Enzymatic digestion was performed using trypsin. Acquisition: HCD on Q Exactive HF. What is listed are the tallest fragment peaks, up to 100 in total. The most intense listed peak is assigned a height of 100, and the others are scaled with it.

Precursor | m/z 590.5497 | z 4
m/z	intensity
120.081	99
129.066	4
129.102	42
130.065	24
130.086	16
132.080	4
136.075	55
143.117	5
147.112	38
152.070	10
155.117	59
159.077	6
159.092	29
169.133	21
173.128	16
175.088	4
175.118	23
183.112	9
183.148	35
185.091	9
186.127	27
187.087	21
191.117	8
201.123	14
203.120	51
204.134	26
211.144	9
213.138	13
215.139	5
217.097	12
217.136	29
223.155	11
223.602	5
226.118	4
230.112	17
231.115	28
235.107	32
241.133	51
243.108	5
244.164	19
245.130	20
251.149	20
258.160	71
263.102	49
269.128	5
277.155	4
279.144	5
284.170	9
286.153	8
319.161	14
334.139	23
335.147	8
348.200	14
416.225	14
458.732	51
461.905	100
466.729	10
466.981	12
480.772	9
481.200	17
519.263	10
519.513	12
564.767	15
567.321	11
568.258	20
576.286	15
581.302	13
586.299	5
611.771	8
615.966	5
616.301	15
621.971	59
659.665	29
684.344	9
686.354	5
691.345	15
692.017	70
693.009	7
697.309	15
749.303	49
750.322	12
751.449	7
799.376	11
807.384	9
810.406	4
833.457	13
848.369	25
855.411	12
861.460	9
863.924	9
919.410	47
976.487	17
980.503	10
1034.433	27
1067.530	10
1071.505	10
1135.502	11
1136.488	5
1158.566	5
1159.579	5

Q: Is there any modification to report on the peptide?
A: No, there is none to report.

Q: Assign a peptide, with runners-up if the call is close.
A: WVPLHLDDVRPDSQERPGSR, 99%

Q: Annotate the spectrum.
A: 175.118 [y1] | 416.225 [y4] | 458.732 [y8^2+] | 564.767 [y10^2+] | 461.905 [y12^3+] | 807.384 [y14^2+] | 863.924 [y15^2+] | 576.286 [y15^3+] | 621.971 [y16^3+] | 659.665 [y17^3+] | 692.017 [y18^3+] | 519.263 [y18^4+] | 286.153 [b2] | 861.460 [b7] | 976.487 [b8] | 684.344 [y6-17] | 855.411 [y15-17^2+] | 258.160 [a2] | 586.299 [p-17^4+] | 348.200 [int. PLH] | 481.200 [int. HLDD] | 159.092 [immonium W] | 519.513 [y18^4+ isotope]